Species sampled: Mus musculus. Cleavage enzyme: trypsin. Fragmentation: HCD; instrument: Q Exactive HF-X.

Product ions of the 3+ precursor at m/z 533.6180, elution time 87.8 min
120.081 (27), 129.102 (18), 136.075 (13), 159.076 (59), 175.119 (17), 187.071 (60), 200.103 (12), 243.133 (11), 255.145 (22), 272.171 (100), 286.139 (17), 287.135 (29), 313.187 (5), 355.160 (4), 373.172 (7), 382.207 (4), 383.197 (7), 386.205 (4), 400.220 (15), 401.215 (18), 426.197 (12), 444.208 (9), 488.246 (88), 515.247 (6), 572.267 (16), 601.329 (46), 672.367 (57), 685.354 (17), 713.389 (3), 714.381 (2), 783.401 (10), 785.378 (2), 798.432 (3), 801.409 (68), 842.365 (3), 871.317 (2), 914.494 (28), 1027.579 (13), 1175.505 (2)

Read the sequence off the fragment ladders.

For the precursor at m/z 533.6180 in charge state 3+, the neutral mass is 1597.832 Da.

y-ion series, C-terminus onward, starting at 19.018 (water plus a proton):
y1 175.119: +156.101 = R
y2 272.171: +97.052 = P
y3 401.215: +129.044 = E
y4 488.246: +87.031 = S
y5 601.329: +113.083 = L/I
y6 672.367: +71.038 = A
y7 801.409: +129.042 = E
y8 914.494: +113.085 = L/I
y9 1027.579: +113.085 = L/I
Mass difference, last y ion to MH+: 571.26 = an unassigned stretch

b series, N-terminal residue first, counted from a proton (1.007):
b? 187.071: +186.064 = perhaps W, or A + D, or E + G (order unknown)
b? 286.139: +99.068 = V
b? 373.172: +87.033 = S
b? 444.208: +71.036 = A
b? 572.267: +128.059 = Q
b? 685.354: +113.087 = L/I
b? 798.432: +113.078 = L/I

These steps get as far as (186.064 Da)VSAQLLEALSEPR, leaving the gaps open. I and L are not distinguished.

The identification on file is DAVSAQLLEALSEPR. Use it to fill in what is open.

The gap of 186.064 is DA, calculated 186.064.
The whole peptide comes to 1597.831 Da, against 1597.832 measured.

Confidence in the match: 0.99
Fragment assignments: 159.08 a2, 175.12 y1, 187.07 b2, 200.10 AQ internal, 243.13 LE internal, 255.15 y2-17, 272.17 y2, 286.14 b3, 287.14 SAQ internal, 313.19 AQL internal, 355.16 b4-18, 373.17 b4, 386.21 VSAQ internal, 400.22 SAQL internal, 401.22 y3, 426.20 b5-18, 444.21 b5, 488.25 y4, 572.27 b6, 601.33 y5, 672.37 y6, 685.35 b7, 783.40 y7-18, 798.43 b8, 801.41 y7, 914.49 y8, 1027.58 y9